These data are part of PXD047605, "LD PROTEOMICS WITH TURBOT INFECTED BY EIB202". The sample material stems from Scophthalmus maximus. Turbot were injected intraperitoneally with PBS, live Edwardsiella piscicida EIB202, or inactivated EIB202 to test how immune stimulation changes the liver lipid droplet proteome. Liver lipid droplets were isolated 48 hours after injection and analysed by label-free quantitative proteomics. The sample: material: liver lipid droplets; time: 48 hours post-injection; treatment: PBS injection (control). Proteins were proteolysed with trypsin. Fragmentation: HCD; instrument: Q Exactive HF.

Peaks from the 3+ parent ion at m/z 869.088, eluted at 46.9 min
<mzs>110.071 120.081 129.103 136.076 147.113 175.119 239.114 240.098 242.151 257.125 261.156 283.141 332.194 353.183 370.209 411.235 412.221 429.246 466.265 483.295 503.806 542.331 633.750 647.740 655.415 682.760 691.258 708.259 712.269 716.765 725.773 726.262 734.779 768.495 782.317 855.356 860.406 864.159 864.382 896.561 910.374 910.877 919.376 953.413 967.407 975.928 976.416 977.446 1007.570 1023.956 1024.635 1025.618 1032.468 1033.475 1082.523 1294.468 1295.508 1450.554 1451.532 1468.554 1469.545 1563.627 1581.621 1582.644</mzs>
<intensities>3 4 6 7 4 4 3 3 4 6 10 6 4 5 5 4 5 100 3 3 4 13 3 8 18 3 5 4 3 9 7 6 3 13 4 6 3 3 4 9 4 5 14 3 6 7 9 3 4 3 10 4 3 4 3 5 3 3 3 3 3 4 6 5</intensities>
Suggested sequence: YGPGFHSDM(ox)DGNSSIQQILIPANK
Conf.: 0.99
Other contenders: -
Formula: C113H173N31O38S; Theoretical neutral mass: 2604.2279 Da; Explained intensity: 78%; Backbone bonds with an ion: 12 of 23; Neutral mass: 2604.242 Da; Stretches of unproven order: Y1-N12
Fragment matches: y1 (147.113) | y2 (261.156) | y3 (332.194) | y4 (429.246) | y5 (542.331) | y6 (655.415) | y7 (768.495) | y8 (896.561) | b12 (1294.468) | b12(2+) (647.740) | b13(2+) (691.258) | b14 (1468.554) | b14(2+) (734.779) | b15 (1581.621) | b16(2+) (855.356) | b17(2+) (919.376) | b18(2+) (975.928) | b19(2+) (1032.468) | y1-H2O (129.103) | y4-H2O (411.235) | y4-NH3 (412.221) | y9-NH3 (1007.570) | b14-H2O (1450.554) | b14-NH3 (1451.532) | b14-H2O(2+) (725.773) | b14-NH3(2+) (726.262) | b15-H2O (1563.627) | b15-H2O(2+) (782.317) | b17-H2O(2+) (910.374) | b17-NH3(2+) (910.877) | b18-NH3(2+) (967.407) | b19-NH3(2+) (1023.956) | internal IQ (242.151) | internal QQ (257.125) | internal PAN (283.141) | internal IQQ (370.209) | internal IQQI (483.295) | immonium H (110.071) | immonium F (120.081) | immonium Y (136.076) | b14 M+1 (1469.545)